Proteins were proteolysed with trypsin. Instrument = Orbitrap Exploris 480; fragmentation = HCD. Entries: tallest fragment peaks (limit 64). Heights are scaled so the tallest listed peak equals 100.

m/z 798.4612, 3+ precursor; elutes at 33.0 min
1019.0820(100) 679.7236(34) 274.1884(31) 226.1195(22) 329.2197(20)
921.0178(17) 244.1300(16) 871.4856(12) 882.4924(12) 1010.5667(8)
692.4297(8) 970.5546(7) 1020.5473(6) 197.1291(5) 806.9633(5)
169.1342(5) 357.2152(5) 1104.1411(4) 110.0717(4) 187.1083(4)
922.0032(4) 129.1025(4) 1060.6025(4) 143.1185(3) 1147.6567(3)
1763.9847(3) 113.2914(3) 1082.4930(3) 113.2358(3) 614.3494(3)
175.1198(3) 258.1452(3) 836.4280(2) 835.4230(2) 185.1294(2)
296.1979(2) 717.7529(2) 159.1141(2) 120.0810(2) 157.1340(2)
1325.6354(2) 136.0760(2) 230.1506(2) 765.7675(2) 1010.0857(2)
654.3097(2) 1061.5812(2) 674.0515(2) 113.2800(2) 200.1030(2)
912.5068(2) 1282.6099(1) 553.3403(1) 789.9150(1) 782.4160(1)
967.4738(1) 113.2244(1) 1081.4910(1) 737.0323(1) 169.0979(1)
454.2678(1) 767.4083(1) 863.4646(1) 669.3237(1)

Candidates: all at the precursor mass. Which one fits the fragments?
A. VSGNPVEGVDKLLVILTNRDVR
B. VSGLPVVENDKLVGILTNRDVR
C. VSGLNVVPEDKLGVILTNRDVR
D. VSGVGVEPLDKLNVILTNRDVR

B.

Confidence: firm
Peak annotations:
ion	m/z
y1	175.12
y2	274.19
y12^2	692.43
y14^2	806.96
y15^2	871.49
y16^2	921.02
y17^2	970.55
y18^2	1019.08
y20^2	1104.14
y21^2	1147.66
b2	187.11
b3	244.13
b4	357.22
b5	454.27
b6	553.34
b20^2	1060.60
y16-NH3^2	912.51
y18-NH3^2	1010.57
b2-H2O	169.10
b3-H2O	226.12
a2	159.11
a4	329.22
internal PV-CO	169.13
internal PV	197.13
internal SGL	258.15
internal PVV	296.20
internal PVVEND	654.31